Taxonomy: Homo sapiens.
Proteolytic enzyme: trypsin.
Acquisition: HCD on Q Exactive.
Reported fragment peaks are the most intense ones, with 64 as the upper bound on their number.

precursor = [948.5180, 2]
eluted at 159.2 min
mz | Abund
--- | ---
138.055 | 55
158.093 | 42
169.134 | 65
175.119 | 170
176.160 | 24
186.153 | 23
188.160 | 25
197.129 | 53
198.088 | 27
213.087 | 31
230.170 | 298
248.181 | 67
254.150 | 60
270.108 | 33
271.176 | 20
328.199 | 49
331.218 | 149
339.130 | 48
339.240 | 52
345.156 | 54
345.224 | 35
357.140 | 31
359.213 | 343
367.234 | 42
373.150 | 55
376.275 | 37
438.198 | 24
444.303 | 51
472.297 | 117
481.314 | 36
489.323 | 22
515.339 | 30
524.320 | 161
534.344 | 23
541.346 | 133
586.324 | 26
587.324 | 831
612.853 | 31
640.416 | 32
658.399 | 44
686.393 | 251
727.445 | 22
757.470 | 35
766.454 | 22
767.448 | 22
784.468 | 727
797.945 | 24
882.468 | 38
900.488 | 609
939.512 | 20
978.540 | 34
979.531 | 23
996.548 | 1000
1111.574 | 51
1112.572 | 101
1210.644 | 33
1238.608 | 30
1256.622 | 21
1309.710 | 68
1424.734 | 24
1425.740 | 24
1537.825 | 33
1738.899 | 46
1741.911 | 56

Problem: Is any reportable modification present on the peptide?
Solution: Yes. The peptide carries the following: a TMT 6/10/11-plex tag on the N-terminus.

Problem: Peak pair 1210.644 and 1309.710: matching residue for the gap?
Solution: The difference is 99.066, which corresponds to valine (V), residue mass 99.068.

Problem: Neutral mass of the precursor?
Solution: 1895.021 Da, where the mass equals 2 times (m/z − 1.00728).

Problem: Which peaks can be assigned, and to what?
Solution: 175.119 y1 | 345.224 y3 | 541.346 y5 | 640.416 y6 | 727.445 y7 | 784.468 y8 | 996.548 y10 | 1111.574 y11 | 1210.644 y12 | 1309.710 y13 | 1424.734 y14 | 1537.825 y15 | 359.213 b1 | 472.297 b2 | 587.324 b3 | 686.393 b4 | 900.488 b6 | 1112.572 b8 | 1256.622 b10 | 158.093 y1-NH3 | 271.176 y2-NH3 | 328.199 y3-NH3 | 524.320 y5-NH3 | 766.454 y8-H2O | 978.540 y10-H2O | 767.448 b5-H2O | 979.531 b7-H2O | 1238.608 b10-H2O | 331.218 a1 | 444.303 a2 | 658.399 a4 | 939.512 parent-H2O++ | 169.134 internal VP-CO | 197.129 internal VP | 213.087 internal DP | 254.150 internal PVG | 270.108 internal PDG | 357.140 internal PDGS | 367.234 internal PVGL | 230.170 tag ion | 1425.740 y14 isotope

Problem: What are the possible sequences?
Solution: (+229.16)-ELDVVDPDGSVPVGLR
Conf.: 0.99

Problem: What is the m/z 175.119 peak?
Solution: Peak m/z 175.119 -> y1: the last residue (R), charge 1+.

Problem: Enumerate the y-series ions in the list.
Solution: y1, y3, y5, y6, y7, y8, y10, y11, y12, y13, y14 and y15.